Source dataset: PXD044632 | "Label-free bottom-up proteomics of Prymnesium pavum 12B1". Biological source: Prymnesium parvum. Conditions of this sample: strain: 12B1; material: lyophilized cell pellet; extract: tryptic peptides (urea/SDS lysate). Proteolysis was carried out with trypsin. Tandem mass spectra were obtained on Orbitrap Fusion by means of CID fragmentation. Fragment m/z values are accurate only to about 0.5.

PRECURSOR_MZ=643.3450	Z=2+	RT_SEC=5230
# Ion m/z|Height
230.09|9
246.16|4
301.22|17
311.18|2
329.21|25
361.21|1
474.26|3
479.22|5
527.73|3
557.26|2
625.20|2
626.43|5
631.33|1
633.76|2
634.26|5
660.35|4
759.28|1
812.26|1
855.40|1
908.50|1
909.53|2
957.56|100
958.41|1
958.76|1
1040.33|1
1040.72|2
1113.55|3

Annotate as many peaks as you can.
246.16 [y2 +AR]; 361.21 [y3 +D]; 474.26 [y4 +L]; 660.35 [y5 +W]; 957.56 [y8 +PTV]; 479.22 [y8^2]; 1113.55 [y10 +GV]; 230.09 [b3 +TAG]; 329.21 [b4 +V]; 626.43 [b7 +PTV]; 311.18 [b4-18]; 301.22 [a4]; 634.26 [p-18^2]; 958.41 [y8 isotope]

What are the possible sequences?
TAGVPTVWLDAR
Probability correct: 0.99

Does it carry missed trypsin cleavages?
Missed sites: 0.

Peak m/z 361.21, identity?
The ion y3 accounts for m/z 361.21: the last 3 residues (DAR), charge 1+.

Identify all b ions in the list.
b3, b4 and b7.